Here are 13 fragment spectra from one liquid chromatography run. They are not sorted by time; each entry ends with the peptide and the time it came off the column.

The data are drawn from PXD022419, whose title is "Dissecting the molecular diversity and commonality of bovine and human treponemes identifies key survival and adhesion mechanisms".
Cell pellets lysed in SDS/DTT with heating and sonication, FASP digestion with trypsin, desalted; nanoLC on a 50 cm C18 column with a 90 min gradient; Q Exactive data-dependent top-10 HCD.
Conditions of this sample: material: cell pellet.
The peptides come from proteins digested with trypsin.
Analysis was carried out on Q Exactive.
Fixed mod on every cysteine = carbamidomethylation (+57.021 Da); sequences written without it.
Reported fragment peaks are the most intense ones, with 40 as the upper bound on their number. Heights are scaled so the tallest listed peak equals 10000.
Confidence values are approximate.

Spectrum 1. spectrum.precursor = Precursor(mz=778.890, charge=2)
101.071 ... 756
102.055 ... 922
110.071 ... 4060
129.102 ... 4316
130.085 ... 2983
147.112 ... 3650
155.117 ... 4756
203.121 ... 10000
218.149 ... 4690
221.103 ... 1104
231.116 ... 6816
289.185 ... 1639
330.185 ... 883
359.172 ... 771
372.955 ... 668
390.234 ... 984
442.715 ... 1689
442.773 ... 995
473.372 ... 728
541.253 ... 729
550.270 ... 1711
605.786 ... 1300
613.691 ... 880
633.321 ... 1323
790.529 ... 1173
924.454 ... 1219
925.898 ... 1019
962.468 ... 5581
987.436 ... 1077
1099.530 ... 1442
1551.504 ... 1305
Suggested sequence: VMVQHTEVNETAAK [0.99]
Labelled peaks:
y1	147.11
y2	218.15
y3	289.19
y4	390.23
y6	633.32
y9	962.47
y10	1099.53
y10²⁺	550.27
b2	231.12
b3	330.19
b8	924.45
y1-H2O	129.10
y1-NH3	130.09
y11-NH3²⁺	605.79
a2	203.12
internal MVQ	359.17
imm(Q)	101.07
imm(E)	102.06
imm(H)	110.07
Recorded at 26.3 min

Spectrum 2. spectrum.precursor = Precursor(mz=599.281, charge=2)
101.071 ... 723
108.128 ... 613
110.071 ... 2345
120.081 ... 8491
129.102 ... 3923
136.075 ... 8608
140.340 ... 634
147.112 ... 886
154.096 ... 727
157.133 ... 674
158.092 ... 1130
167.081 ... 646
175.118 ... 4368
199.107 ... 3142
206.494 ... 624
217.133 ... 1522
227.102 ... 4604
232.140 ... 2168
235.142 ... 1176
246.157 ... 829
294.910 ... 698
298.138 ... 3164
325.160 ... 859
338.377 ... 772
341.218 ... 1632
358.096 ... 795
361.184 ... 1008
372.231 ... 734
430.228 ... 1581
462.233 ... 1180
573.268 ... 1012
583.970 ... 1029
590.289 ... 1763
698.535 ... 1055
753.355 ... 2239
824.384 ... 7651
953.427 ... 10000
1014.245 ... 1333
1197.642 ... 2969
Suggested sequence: FPEAYQTEGR [0.99]
Labelled peaks:
y1	175.12
y2	232.14
y3	361.18
y4	462.23
y5	590.29
y6	753.36
y7	824.38
y8	953.43
y1-NH3	158.09
y5-NH3	573.27
a2	217.13
internal PE-CO	199.11
internal PE	227.10
internal PEA	298.14
imm(Q)	101.07
imm(F)	120.08
imm(Y)	136.08
Recorded at 36.7 min

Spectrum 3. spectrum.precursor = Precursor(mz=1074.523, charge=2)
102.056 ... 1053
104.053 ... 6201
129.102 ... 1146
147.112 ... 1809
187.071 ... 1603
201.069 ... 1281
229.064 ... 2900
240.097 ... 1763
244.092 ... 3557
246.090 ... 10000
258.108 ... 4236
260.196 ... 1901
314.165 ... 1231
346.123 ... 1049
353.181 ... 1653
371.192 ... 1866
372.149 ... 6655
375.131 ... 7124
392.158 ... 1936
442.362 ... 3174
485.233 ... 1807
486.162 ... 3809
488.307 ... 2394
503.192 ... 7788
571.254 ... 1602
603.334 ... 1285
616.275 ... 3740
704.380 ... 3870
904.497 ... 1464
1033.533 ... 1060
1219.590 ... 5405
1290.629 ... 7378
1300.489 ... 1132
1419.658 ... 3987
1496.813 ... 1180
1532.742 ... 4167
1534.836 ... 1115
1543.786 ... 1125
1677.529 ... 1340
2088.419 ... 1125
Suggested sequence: MNEQIIEAGEESLTDEVIK [0.99]
Labelled peaks:
y1	147.11
y2	260.20
y4	488.31
y5	603.33
y6	704.38
y8	904.50
y9	1033.53
y11	1219.59
y12	1290.63
y13	1419.66
y14	1532.74
b2	246.09
b3	375.13
b4	503.19
b5	616.28
y1-H2O	129.10
b2-NH3	229.06
b4-NH3	486.16
internal GE	187.07
internal EQ-H2O	240.10
internal NE	244.09
internal EQ	258.11
internal EES	346.12
internal EQI-H2O	353.18
internal EQI	371.19
internal NEQ	372.15
internal NEQI	485.23
imm(E)	102.06
imm(M)	104.05
Recorded at 68.1 min

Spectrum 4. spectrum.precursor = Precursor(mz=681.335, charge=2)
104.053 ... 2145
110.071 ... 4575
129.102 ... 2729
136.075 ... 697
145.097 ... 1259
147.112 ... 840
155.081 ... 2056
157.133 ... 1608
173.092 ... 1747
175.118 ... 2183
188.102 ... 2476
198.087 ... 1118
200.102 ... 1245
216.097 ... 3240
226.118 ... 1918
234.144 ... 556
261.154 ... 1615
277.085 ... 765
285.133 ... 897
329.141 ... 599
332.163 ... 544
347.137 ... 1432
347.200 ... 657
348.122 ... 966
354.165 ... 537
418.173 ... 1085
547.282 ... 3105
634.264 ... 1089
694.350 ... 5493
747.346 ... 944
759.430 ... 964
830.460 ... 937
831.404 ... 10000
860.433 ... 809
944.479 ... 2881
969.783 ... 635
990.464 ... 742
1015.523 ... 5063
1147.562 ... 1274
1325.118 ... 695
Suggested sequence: NTMALHFAETAR [0.99]
Labelled peaks:
y1	175.12
y3	347.20
y5	547.28
y6	694.35
y7	831.40
y8	944.48
y9	1015.52
b2	216.10
b3	347.14
b4	418.17
b2-H2O	198.09
a2	188.10
internal TA-CO	145.10
internal TA-H2O	155.08
internal TA	173.09
internal HF	285.13
imm(M)	104.05
imm(H)	110.07
Recorded at 41.0 min

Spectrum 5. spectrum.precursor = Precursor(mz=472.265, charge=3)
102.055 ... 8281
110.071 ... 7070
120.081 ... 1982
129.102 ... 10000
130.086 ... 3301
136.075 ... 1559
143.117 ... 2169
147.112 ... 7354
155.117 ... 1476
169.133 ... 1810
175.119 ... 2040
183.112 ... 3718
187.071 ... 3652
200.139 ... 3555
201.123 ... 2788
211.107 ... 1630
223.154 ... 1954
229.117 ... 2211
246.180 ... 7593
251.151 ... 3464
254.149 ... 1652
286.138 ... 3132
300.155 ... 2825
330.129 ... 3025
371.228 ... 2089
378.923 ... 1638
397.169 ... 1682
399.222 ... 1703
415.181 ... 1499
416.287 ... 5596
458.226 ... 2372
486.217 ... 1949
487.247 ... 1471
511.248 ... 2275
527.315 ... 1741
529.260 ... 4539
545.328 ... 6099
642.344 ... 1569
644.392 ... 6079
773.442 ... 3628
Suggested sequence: AKEEAIEVEGIVK [0.99]
Labelled peaks:
y1	147.11
y2	246.18
y4	416.29
y5	545.33
y6	644.39
y7	773.44
b2	200.14
b4	458.23
b5	529.26
b6	642.34
y1-H2O	129.10
y1-NH3	130.09
y5-H2O	527.32
b2-NH3	183.11
b5-H2O	511.25
internal EG	187.07
internal EV-CO	201.12
internal EV-H2O	211.11
internal EV	229.12
internal VEG	286.14
internal EGI	300.16
internal EEA	330.13
internal VEGI	399.22
internal EVEG	415.18
imm(E)	102.06
Recorded at 42.0 min

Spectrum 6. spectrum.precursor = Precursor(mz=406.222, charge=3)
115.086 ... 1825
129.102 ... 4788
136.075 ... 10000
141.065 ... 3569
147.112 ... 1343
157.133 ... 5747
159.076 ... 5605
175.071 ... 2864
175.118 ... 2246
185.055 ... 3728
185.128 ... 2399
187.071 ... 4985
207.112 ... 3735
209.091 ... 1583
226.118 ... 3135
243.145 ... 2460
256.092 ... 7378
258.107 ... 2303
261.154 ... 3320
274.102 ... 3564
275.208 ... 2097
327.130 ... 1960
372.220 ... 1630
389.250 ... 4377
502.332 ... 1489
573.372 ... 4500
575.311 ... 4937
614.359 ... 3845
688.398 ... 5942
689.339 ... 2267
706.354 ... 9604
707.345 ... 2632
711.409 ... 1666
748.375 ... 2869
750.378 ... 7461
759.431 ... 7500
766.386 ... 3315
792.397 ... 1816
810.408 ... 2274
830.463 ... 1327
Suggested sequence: IADSAADALNKK [0.99]
Labelled peaks:
y1	147.11
y2	275.21
y3	389.25
y4	502.33
y5	573.37
y6	688.40
y7	759.43
y8	830.46
b2	185.13
y1-H2O	129.10
y3-NH3	372.22
b9-H2O	810.41
a2	157.13
internal ADS-H2O	256.09
internal AAD	258.11
internal ADS	274.10
Recorded at 28.4 min

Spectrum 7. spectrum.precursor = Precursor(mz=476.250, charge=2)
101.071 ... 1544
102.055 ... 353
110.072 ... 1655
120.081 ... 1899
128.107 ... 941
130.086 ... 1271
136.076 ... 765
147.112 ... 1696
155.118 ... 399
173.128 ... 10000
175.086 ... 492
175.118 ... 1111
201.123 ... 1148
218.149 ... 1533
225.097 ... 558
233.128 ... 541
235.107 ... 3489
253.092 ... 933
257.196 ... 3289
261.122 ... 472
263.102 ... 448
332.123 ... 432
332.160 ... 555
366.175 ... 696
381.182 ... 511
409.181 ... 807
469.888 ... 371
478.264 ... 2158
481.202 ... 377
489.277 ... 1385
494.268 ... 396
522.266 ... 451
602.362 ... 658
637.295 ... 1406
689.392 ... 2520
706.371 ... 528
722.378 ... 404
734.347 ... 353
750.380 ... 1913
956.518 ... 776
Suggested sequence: DFSLTVNR [0.99]
Labelled peaks:
y1	175.12
y4	489.28
y5	602.36
y6	689.39
b2	263.10
b3-H2O	332.12
a2	235.11
imm(F)	120.08
Recorded at 49.1 min

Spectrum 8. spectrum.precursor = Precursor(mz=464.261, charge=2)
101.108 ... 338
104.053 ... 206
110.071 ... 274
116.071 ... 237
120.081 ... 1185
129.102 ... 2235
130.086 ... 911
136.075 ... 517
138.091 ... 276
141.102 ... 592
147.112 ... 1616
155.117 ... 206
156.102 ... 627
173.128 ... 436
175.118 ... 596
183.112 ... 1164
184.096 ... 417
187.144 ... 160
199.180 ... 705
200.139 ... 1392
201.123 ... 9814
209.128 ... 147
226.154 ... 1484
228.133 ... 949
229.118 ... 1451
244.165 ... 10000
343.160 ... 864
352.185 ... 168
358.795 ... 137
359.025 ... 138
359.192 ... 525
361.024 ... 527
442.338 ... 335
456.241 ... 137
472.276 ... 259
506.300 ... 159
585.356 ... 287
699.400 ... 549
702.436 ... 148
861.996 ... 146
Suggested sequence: DLNLLDPK [0.99]
Labelled peaks:
y1	147.11
y2	244.17
y3	359.19
y4	472.28
y5	585.36
y6	699.40
b2	229.12
b3	343.16
b4	456.24
y1-H2O	129.10
y1-NH3	130.09
y2-H2O	226.15
a2	201.12
internal LN-CO	200.14
internal LN	228.13
imm(K)	101.11
Recorded at 55.6 min

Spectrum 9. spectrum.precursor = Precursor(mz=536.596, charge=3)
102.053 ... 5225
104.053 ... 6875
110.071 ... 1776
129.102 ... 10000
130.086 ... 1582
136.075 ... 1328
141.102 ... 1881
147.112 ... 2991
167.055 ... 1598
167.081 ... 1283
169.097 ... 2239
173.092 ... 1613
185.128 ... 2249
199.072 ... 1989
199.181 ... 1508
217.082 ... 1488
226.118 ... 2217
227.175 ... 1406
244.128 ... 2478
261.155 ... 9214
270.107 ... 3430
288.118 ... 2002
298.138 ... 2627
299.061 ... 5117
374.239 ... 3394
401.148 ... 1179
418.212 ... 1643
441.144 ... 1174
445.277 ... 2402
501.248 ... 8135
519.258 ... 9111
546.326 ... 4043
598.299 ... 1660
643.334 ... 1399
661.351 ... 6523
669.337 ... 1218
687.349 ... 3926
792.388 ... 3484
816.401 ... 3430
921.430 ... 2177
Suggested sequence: KTGMTPAEMDTALNK [0.99]
Labelled peaks:
y1	147.11
y2	261.16
y3	374.24
y4	445.28
y5	546.33
y6	661.35
y7	792.39
y8	921.43
b4	418.21
b5	519.26
b7	687.35
b8	816.40
y1-H2O	129.10
y1-NH3	130.09
y2-NH3	244.13
y6-H2O	643.33
b5-H2O	501.25
b6-H2O	598.30
b7-H2O	669.34
internal PA-CO	141.10
internal PA	169.10
internal TA	173.09
internal AL	185.13
internal DT-H2O	199.07
internal DT	217.08
internal DTA-H2O	270.11
internal DTA	288.12
internal PAE	298.14
imm(M)	104.05
Recorded at 38.1 min

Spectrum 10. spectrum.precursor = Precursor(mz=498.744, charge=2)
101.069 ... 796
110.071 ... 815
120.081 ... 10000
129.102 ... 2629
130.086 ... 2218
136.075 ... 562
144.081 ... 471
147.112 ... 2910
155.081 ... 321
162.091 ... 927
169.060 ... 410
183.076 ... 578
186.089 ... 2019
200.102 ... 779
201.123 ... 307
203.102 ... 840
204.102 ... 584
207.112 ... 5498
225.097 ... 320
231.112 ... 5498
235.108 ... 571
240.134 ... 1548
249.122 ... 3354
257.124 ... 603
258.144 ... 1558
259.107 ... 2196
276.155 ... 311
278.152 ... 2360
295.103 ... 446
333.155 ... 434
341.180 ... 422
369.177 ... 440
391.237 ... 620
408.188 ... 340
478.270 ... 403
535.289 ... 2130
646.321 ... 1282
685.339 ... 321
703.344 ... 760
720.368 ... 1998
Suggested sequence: EFGQGSLMK [0.99]
Labelled peaks:
y1	147.11
y2	278.15
y3	391.24
y4	478.27
y5	535.29
y7	720.37
y1-H2O	129.10
y1-NH3	130.09
y6-NH3	646.32
y7-NH3	703.34
b2-H2O	259.11
a2	249.12
internal GQ	186.09
internal SL	201.12
internal GSL-H2O	240.13
internal GSL	258.14
internal FGQ	333.16
imm(Q)	101.07
imm(F)	120.08
Recorded at 40.7 min

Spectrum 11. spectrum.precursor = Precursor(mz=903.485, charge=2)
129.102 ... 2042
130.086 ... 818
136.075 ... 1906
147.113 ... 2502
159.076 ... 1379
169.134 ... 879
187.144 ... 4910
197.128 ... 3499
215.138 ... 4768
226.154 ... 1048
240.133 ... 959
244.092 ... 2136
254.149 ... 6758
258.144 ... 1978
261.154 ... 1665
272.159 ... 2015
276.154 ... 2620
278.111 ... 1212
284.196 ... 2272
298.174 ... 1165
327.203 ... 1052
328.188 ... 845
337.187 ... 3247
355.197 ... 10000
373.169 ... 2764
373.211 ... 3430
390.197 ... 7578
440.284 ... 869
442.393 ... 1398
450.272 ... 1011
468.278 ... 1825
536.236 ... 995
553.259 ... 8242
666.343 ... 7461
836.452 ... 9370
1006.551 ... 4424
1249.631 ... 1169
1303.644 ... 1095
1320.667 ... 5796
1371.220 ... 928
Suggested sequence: GTLTIANEGIGLLYNEK [0.99]
Labelled peaks:
y1	147.11
y2	276.15
y3	390.20
y4	553.26
y5	666.34
y7	836.45
y9	1006.55
y11	1249.63
y12	1320.67
b2	159.08
b3	272.16
b4	373.21
y1-H2O	129.10
y1-NH3	130.09
y2-H2O	258.14
y3-NH3	373.17
y4-NH3	536.24
y12-NH3	1303.64
b3-H2O	254.15
b4-H2O	355.20
b5-H2O	468.28
internal TL-CO	187.14
internal TL-H2O	197.13
internal TL	215.14
internal NE	244.09
internal YN	278.11
internal IGL	284.20
imm(Y)	136.08
Recorded at 67.1 min

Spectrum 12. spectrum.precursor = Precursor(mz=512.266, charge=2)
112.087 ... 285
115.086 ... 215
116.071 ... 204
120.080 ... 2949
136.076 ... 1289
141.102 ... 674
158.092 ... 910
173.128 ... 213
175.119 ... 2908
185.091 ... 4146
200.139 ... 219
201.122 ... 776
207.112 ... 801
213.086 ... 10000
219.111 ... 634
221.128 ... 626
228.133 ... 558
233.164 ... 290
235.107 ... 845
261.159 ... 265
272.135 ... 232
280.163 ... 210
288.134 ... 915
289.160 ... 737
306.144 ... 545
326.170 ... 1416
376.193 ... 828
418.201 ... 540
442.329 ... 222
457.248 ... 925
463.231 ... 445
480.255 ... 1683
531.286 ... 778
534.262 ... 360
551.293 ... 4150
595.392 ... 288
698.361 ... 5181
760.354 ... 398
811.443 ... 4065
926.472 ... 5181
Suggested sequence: PDLFASFAR [0.99]
Labelled peaks:
y1	175.12
y4	480.26
y5	551.29
y6	698.36
y7	811.44
y8	926.47
b2	213.09
b3	326.17
y1-NH3	158.09
y3-NH3	376.19
y4-NH3	463.23
y5-NH3	534.26
a2	185.09
internal SF-CO	207.11
internal FA	219.11
internal LF-CO	233.16
internal SF	235.11
internal LF	261.16
internal FAS-H2O	288.13
internal FAS	306.14
imm(R-NH3)	112.09
imm(F)	120.08
Recorded at 62.1 min

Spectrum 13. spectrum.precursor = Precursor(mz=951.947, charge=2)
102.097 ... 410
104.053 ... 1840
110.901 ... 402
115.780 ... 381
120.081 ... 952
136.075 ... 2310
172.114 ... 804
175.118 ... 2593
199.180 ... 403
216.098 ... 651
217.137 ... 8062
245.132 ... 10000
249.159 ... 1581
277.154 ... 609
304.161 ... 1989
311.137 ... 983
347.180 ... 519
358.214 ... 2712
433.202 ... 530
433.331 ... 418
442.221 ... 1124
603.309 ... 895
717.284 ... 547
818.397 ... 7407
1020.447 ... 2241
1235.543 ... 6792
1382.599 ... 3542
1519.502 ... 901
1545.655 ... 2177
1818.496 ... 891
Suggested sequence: MLLYFSQSDGGTGIEER [0.99]
Labelled peaks:
y1	175.12
y2	304.16
y3	433.20
y5	603.31
y8	818.40
y10	1020.45
y12	1235.54
y13	1382.60
y14	1545.66
b2	245.13
b3	358.21
a2	217.14
internal SQ	216.10
internal LY-CO	249.16
internal LY	277.15
internal YF	311.14
imm(M)	104.05
imm(F)	120.08
imm(Y)	136.08
Recorded at 62.1 min